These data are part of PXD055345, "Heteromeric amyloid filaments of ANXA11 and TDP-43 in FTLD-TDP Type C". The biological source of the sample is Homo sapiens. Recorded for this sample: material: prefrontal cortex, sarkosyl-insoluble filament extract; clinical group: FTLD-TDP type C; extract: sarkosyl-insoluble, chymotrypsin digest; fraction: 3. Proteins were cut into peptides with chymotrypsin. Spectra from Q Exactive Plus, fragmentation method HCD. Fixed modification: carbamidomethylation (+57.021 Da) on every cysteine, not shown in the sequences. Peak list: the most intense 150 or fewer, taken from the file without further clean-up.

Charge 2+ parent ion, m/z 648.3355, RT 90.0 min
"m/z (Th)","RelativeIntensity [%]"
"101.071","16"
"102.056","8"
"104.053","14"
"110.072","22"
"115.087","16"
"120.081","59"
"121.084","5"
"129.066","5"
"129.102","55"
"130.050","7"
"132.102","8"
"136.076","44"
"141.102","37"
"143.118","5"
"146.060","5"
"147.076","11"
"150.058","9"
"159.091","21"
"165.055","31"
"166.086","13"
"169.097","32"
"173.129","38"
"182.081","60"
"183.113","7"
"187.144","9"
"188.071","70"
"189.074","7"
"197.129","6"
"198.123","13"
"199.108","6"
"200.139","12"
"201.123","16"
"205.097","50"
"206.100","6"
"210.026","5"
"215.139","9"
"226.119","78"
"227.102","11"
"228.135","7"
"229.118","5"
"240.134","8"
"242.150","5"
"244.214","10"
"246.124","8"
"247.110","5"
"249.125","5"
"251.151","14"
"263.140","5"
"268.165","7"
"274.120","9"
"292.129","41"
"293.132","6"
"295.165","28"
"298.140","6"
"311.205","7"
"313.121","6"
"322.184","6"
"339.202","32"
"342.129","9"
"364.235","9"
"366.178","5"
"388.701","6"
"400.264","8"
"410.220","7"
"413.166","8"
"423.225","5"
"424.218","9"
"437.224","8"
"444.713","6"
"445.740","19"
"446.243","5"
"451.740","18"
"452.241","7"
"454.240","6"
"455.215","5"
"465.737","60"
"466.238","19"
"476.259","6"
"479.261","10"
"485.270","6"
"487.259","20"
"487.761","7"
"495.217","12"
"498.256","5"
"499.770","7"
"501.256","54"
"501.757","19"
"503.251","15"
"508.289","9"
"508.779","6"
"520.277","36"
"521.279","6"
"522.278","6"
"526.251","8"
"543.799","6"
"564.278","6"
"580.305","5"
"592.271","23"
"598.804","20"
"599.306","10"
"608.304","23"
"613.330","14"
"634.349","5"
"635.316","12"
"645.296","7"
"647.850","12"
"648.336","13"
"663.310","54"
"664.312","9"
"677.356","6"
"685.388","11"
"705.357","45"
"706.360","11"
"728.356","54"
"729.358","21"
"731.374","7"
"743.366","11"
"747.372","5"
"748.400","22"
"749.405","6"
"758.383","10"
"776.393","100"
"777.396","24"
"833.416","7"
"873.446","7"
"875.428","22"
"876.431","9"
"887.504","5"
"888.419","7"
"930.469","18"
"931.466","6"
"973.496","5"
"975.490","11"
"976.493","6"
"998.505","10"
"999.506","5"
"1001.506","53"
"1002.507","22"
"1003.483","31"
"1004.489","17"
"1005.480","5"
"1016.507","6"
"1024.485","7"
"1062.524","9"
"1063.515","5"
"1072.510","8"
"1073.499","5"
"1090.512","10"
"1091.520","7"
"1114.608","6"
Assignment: APEDIHIPQIY
ID confidence: near certain
Mods: none; Molecular formula: C60H90N14O18; Calculated monoisotopic mass: 1294.6558 Da; Precursor error: +0.5 ppm; Bonds covered: 9 of 10; Observed mass: 1294.656 Da; Order not shown by the fragments: A1-P2
Peaks accounted for: 182.081 y1 | 295.165 y2 | 423.225 y3 | 520.277 y4 | 499.770 y8++ | 169.097 b2 | 298.140 b3 | 413.166 b4 | 526.251 b5 | 663.310 b6 | 776.393 b7 | 388.701 b7++ | 873.446 b8 | 437.224 b8++ | 1001.506 b9 | 501.256 b9++ | 503.251 y4-NH3 | 645.296 b6-H2O | 758.383 b7-H2O | 141.102 a2 | 498.256 a5 | 635.316 a6 | 748.400 a7 | 648.336 parent++ | 339.202 IPQ internal | 342.129 PED internal | 364.235 IHI internal | 366.178 DIH internal | 455.215 PEDI internal | 476.259 HIPQ internal | 479.261 DIHI internal | 495.217 EDIH internal | 592.271 PEDIH internal | 705.357 PEDIHI internal | 101.071 imm. Q | 102.056 imm. E | 110.072 imm. H | 136.076 imm. Y | 501.757 b9++ isotope | 521.279 y4 isotope | 664.312 b6 isotope | 706.360 PEDIHI internal isotope | 749.405 a7 isotope | 777.396 b7 isotope | 1002.507 b9 isotope